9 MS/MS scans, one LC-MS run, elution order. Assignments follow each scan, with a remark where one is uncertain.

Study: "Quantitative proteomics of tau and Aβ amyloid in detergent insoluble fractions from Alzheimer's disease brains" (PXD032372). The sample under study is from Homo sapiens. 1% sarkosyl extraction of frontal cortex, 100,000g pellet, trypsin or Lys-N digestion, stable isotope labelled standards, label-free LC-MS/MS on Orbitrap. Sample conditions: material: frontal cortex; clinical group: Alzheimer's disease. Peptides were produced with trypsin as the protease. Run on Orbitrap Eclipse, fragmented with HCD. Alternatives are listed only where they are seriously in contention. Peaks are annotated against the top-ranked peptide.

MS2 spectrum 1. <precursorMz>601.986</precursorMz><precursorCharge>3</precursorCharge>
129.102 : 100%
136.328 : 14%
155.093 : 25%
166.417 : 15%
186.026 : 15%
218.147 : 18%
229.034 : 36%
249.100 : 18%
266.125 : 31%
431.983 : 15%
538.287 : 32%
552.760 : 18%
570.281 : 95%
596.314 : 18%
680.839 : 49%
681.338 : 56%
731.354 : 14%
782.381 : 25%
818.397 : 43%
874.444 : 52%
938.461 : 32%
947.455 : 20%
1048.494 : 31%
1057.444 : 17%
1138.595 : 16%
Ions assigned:
m/z 129.10: y1-H2O
m/z 218.15: y2
m/z 596.31: p-NH3^3+
m/z 680.84: y14^2+
m/z 681.34: y14^2+ M+1
m/z 731.35: y15^2+
m/z 818.40: y9
m/z 947.46: y10
m/z 1048.49: y11
Top candidate: KLTTPSKTEGSAGQAEAK [90%]
PTMs: none
Chemical formula: C75H130N22O29
Theoretical neutral mass: 1802.9374 Da
Species: Homo sapiens

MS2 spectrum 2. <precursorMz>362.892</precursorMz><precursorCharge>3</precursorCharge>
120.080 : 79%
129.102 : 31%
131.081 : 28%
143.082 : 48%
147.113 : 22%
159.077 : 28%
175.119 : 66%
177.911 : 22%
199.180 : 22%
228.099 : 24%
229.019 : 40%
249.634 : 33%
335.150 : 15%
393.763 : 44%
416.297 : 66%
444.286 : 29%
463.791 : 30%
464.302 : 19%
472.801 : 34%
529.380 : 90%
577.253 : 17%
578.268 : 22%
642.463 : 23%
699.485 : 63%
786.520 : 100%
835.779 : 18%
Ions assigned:
m/z 131.08: internal GT-CO
m/z 143.08: b2
m/z 159.08: internal GT
m/z 175.12: y1
m/z 393.76: y7^2+
m/z 416.30: y3
m/z 444.29: y8^2+
m/z 463.79: y9-H2O^2+
m/z 472.80: y9^2+
m/z 529.38: y4
m/z 642.46: y5
m/z 699.49: y6
m/z 786.52: y7
Top candidate: AAGTSGLILKR [99%]
PTMs: none
Chemical formula: C47H87N15O14
Theoretical neutral mass: 1085.6557 Da
Species: Homo sapiens

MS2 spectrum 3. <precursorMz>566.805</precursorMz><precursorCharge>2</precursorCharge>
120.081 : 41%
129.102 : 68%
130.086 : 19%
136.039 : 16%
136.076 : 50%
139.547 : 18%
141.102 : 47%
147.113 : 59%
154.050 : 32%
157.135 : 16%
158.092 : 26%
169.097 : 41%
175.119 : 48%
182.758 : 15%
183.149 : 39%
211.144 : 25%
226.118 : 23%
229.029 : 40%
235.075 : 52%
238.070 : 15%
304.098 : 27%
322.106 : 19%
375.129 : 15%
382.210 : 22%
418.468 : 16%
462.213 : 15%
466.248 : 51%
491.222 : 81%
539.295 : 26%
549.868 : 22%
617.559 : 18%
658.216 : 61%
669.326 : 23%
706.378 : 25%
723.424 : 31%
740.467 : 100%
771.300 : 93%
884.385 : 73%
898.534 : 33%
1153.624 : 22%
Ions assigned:
m/z 129.10: y1-H2O
m/z 130.09: y1-NH3
m/z 147.11: y1
m/z 226.12: internal APG
m/z 235.08: b2
m/z 304.10: b3-H2O
m/z 322.11: b3
m/z 375.13: b4-H2O
m/z 382.21: internal PGNL
m/z 740.47: y7
m/z 898.53: y9
Top candidate: SM(ox)SAPGNLLVK [90%]
PTMs: oxidation on M2
Chemical formula: C48H85N13O16S
Theoretical neutral mass: 1131.5958 Da
Species: Homo sapiens

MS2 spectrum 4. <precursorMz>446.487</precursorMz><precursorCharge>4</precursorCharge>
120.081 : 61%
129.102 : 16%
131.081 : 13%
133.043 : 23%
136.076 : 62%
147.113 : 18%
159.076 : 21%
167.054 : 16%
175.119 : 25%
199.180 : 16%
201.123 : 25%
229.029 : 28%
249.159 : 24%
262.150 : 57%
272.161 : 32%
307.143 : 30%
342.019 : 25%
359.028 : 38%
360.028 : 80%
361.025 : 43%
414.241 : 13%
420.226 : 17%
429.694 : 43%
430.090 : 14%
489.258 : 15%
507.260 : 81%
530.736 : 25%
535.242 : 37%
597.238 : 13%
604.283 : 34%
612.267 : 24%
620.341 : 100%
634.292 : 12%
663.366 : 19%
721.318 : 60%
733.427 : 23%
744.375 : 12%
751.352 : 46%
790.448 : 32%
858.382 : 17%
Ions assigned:
m/z 133.04: C(cam) immonium
m/z 175.12: y1
m/z 262.15: y2
m/z 414.24: b4
Top candidate: KIGDLAC(cam)ANIQHLSSR [60%]
Further peaks fit a co-eluting peptide: TGIISLC(cam)K (2+), giving y1 147.11, b2 159.08, b3 272.16, y2 307.14, y3 420.23, y4 507.26, y5 620.34, y6 733.43, y7 790.45

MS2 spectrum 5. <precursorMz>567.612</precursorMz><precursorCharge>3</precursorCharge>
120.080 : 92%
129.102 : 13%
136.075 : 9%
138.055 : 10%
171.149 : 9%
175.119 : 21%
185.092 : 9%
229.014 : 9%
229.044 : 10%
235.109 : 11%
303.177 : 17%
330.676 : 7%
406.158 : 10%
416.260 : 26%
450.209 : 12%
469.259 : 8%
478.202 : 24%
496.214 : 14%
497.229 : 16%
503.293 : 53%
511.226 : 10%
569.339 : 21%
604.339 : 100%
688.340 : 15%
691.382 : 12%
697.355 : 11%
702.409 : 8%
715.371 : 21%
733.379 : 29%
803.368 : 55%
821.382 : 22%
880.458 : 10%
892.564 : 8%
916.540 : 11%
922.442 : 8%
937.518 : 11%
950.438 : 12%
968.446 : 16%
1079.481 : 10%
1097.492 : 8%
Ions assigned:
m/z 120.08: F immonium
m/z 175.12: y1
m/z 303.18: y2
m/z 416.26: y3
m/z 478.20: b4-H2O
m/z 496.21: b4
m/z 503.29: y4
m/z 604.34: y5
m/z 688.34: b6-H2O
m/z 715.37: y6-H2O
m/z 733.38: y6
m/z 803.37: b7-H2O
m/z 821.38: b7
m/z 880.46: y7
m/z 950.44: b8-H2O
m/z 968.45: b8
m/z 1079.48: b9-H2O
m/z 1097.49: b9
Top candidate: ETQHPIDFETSLQR [99%]
PTMs: none
Chemical formula: C73H113N21O26
Theoretical neutral mass: 1699.8166 Da
Species: Homo sapiens

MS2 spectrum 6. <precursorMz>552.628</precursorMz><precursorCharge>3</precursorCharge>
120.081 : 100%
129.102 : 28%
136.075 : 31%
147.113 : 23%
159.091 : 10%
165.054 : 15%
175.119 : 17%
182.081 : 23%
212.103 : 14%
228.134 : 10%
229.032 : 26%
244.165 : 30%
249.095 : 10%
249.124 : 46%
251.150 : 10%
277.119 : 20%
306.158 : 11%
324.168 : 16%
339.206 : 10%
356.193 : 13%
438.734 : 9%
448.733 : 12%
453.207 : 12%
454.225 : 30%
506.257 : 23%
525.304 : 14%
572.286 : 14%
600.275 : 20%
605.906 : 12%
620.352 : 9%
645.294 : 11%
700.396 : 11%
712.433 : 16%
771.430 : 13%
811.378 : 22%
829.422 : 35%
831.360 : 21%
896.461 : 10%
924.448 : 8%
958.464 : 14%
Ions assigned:
m/z 129.10: y1-H2O
m/z 147.11: y1
m/z 244.17: y2
m/z 645.29: b7
m/z 712.43: y6
m/z 831.36: b9
Top candidate: KNSGSGNADLQNLLPK [90%]
PTMs: none
Chemical formula: C69H118N22O25
Theoretical neutral mass: 1654.8638 Da
Species: Homo sapiens

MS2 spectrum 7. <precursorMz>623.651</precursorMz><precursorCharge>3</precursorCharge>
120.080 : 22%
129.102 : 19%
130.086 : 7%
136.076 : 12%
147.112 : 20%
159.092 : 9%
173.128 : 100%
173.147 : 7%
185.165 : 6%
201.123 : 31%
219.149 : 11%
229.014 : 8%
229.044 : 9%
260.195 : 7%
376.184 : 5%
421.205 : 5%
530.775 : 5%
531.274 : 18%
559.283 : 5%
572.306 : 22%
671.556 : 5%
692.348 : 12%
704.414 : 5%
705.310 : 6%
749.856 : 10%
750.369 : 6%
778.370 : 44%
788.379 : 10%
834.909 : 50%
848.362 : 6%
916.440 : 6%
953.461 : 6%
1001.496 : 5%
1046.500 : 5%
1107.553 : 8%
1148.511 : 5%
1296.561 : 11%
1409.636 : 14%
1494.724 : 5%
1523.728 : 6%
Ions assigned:
m/z 120.08: F immonium
m/z 129.10: y1-H2O
m/z 130.09: y1-NH3
m/z 136.08: Y immonium
m/z 147.11: y1
m/z 173.13: a2
m/z 201.12: b2
m/z 260.20: y2
m/z 692.35: y11^2+
m/z 749.86: y12^2+
m/z 778.37: y13^2+
m/z 834.91: y14^2+
m/z 1107.55: y9
Top candidate: TVIGDYLGERDEFNIK [90%]
PTMs: none
Chemical formula: C83H129N21O28
Theoretical neutral mass: 1867.9316 Da
Species: Homo sapiens

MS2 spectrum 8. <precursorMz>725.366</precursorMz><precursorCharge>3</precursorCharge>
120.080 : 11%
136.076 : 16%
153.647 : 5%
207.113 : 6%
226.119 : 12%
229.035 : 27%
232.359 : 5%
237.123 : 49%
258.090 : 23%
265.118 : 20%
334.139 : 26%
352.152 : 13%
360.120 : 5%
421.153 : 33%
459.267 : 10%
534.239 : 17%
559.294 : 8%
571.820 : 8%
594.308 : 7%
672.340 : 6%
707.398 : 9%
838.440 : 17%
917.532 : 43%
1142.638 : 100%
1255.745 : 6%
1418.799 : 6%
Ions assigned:
m/z 120.08: F immonium
m/z 136.08: Y immonium
m/z 226.12: internal PQ
m/z 237.12: a2
m/z 258.09: internal PC(cam)
m/z 265.12: b2
m/z 334.14: b3-H2O
m/z 352.15: b3
m/z 421.15: internal PC(cam)Y
m/z 459.27: y8^2+
m/z 534.24: internal PC(cam)YL
m/z 571.82: y10^2+
m/z 594.31: y5
m/z 707.40: y6
m/z 838.44: y14^2+
m/z 917.53: y8
m/z 1142.64: y10
m/z 1255.75: y11
m/z 1418.80: y12
Top candidate: TYSFPC(cam)YLPQPLINHAPR [99%]
PTMs: carbamidomethylation on C6
Chemical formula: C101H148N26O26S
Theoretical neutral mass: 2173.0779 Da
Species: Homo sapiens

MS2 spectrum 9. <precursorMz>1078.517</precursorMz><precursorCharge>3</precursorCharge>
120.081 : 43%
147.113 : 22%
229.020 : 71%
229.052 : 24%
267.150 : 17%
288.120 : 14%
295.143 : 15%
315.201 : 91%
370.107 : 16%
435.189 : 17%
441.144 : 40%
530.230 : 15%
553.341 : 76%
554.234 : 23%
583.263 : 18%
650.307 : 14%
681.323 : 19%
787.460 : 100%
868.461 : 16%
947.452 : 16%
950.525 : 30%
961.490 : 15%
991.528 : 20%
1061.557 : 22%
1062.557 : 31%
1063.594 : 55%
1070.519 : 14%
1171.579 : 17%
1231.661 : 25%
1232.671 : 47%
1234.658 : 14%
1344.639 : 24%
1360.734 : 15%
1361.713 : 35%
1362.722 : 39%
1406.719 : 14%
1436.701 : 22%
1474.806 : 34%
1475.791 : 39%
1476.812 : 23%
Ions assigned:
m/z 120.08: F immonium
m/z 530.23: b6-H2O
m/z 553.34: y5
m/z 787.46: y7
m/z 868.46: y15^2+
m/z 950.53: y8
m/z 961.49: y16^2+
m/z 1063.59: y9
m/z 1171.58: y19^2+
m/z 1406.72: y12
Top candidate: FGSAGQDTQFC(cam)LWDLTEDVLYPHPPLAR [90%]
PTMs: carbamidomethylation on C11
Chemical formula: C147H213N37O44S
Theoretical neutral mass: 3232.5288 Da
Species: Homo sapiens
Further peaks fit a co-eluting peptide: FFSEAVIEGLASDGGLFVPAK (2+), giving y1 147.11, b2 295.14, y3 315.20, b6 681.32, y11 1061.56, y13 1231.66